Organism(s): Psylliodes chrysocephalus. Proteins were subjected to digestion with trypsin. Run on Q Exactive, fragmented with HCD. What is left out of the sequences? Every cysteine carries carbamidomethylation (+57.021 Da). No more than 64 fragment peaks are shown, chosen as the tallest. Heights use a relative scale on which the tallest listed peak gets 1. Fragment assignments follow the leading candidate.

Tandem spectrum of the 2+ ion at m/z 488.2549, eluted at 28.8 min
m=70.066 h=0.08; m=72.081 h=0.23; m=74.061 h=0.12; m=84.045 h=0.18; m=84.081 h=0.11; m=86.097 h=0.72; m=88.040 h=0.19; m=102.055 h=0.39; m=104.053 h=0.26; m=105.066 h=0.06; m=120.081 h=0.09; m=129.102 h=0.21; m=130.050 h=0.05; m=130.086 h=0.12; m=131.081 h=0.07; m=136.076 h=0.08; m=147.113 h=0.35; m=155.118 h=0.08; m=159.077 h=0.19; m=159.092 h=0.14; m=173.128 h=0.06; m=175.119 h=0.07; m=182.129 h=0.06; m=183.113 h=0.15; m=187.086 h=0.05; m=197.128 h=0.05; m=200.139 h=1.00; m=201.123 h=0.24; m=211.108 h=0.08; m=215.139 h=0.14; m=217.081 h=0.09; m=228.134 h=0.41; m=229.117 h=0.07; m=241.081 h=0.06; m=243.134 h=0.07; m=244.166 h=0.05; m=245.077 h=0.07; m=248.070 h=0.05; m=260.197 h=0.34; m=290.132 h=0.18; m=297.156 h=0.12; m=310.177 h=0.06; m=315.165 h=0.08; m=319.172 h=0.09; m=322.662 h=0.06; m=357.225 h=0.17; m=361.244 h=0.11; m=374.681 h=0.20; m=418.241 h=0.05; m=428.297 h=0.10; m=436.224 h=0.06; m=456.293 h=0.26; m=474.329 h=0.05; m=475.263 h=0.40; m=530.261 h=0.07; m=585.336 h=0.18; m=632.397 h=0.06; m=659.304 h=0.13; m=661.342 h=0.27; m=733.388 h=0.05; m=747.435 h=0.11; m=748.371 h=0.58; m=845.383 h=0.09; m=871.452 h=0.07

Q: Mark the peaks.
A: 175.119 y1, 319.172 y3, 418.241 y4, 475.263 y5, 661.342 y6, 748.371 y7, 228.134 b2, 315.165 b3, 322.662 y6-17^2+, 211.108 b2-17, 297.156 b3-18, 200.139 a2, 173.128 internal LS-28, 183.113 internal LS-18, 201.123 internal LS, 72.081 imm V, 86.097 imm L/I, 159.092 imm W

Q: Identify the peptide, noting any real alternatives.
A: {"NLSWGVSGR": "very high, 99%"}
Probably co-isolated: RVTVEEDGTITIK, 3+, precursor 487.60. Ions: 147.113 y1, 260.197 y2, 357.225 b3, 361.244 y3, 456.293 b4, 474.329 y4, 585.336 b5, 632.397 y6